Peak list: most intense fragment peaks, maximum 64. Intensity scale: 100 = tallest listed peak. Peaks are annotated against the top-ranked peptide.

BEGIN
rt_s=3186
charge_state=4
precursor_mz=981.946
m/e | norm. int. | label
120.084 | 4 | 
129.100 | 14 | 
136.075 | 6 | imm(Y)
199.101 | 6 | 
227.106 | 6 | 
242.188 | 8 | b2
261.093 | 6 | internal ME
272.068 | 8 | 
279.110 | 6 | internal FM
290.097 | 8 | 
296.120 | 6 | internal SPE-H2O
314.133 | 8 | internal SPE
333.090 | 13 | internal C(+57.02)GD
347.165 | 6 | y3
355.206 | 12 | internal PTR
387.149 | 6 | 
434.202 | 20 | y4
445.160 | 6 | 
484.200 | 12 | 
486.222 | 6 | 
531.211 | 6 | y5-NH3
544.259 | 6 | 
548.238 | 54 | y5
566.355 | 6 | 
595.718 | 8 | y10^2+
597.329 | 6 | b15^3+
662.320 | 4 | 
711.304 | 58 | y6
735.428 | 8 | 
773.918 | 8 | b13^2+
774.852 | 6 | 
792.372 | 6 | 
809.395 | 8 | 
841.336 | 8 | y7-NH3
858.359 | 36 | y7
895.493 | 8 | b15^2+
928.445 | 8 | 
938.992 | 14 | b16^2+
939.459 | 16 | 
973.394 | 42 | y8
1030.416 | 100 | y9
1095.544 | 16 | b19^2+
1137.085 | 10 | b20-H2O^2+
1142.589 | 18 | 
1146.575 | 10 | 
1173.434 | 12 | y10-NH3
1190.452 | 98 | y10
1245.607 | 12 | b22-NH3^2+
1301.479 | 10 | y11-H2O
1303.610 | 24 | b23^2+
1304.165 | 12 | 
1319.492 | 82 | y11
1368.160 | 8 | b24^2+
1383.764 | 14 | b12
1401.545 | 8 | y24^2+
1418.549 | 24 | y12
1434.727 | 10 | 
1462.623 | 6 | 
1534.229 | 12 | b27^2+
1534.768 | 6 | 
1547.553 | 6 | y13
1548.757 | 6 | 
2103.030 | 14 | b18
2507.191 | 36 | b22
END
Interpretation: IKPTRPLGLFMEYENSPESTSEVEC(+57.02)GDFYNSGDR [almost certain, 98%]
Formula: C169H254N44O60S2
Theoretical neutral mass: 3923.7618 Da
Explained intensity: 79%
Cleavages seen: 19 of 33
Precursor neutral mass: 3923.755 Da

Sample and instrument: The proteins were cleaved with trypsin.